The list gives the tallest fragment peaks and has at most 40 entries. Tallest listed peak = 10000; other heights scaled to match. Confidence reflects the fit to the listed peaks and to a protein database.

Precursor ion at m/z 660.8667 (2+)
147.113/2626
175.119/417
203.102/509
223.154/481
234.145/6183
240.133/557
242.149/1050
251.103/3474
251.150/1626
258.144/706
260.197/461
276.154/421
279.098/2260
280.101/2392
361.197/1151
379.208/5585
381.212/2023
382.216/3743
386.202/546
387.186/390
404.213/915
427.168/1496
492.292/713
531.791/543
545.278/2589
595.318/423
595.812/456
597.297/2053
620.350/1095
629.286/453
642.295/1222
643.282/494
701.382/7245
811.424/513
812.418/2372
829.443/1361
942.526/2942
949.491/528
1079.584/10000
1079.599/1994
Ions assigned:
  147.11 y1
  223.15 HL-28 internal
  242.15 b2
  251.15 HL internal
  258.14 y2-18
  276.15 y2
  361.20 b3-18
  379.21 b3
  386.20 y3-18
  387.19 y3-17
  404.21 y3
  492.29 b4
  595.32 y10-18^2
  595.81 y10-17^2
  620.35 b5
  701.38 y6
  811.42 y7-18
  812.42 y7-17
  829.44 y7
  942.53 y8
  1079.58 y9
Peptide call: IQHLQPTVQEK (secure, 99%)
Modifications: none; Calculated mass: 1319.7197 Da; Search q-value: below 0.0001; Protein: 5'-3' exoribonuclease 1 (Xrn1, F8VQ87); Protein positions: 1243-1253; Organism: Mus musculus

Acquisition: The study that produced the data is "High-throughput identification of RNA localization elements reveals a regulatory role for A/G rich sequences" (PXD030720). This one is from Mus musculus. Sample details: material: RNA pull-down eluate from differentiated neuronal cell lysate; extract: desthiobiotinylated RNA affinity purification. enzyme=trypsin. Mass spectrometer: Q Exactive HF. Where isotope peaks gave a fragment's charge, it was converted to its singly charged m/z.